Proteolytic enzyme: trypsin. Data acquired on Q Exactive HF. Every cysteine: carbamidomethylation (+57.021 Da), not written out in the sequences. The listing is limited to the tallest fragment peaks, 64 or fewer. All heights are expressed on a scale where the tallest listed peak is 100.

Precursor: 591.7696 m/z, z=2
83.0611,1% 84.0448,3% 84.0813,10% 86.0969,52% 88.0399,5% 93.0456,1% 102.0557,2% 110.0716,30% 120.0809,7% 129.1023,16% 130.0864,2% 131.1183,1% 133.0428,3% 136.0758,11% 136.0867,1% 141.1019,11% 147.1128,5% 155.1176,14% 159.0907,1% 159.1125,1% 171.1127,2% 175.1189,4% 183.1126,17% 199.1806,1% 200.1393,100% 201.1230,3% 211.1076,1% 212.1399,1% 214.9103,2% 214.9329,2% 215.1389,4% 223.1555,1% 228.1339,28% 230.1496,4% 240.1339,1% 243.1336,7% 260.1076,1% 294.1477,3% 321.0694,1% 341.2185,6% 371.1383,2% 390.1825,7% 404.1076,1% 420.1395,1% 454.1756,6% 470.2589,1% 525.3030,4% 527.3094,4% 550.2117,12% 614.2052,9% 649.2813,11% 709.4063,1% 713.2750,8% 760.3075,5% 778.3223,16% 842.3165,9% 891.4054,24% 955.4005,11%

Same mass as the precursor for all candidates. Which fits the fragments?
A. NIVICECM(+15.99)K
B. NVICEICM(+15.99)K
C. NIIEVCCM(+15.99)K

NIIEVCCM(+15.99)K, listed as C. How many b and y ions match? 5 for A, 3 for B and 10 for C.

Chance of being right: 99%
Assignments:
ion	m/z
imm. E-H2O	84.0448
imm. K-NH3	84.0813
imm. L/I	86.0969
imm. E	102.0557
y1-H2O	129.1023
y1-NH3	130.0864
imm. C(cam)	133.0428
y1	147.1128
a2	200.1393
b2-NH3	211.1076
internal IE-CO	215.1389
b2	228.1339
y2-CH4SO	230.1496
internal IE	243.1336
internal VC	260.1076
y2	294.1477
internal CC	321.0694
b3	341.2185
y3	454.1756
b4	470.2589
y4-CH4SO	550.2117
y4	614.2052
y5-CH4SO	649.2813
y5	713.2750
y6-CH4SO	778.3223
y6	842.3165
y7-CH4SO	891.4054
y7	955.4005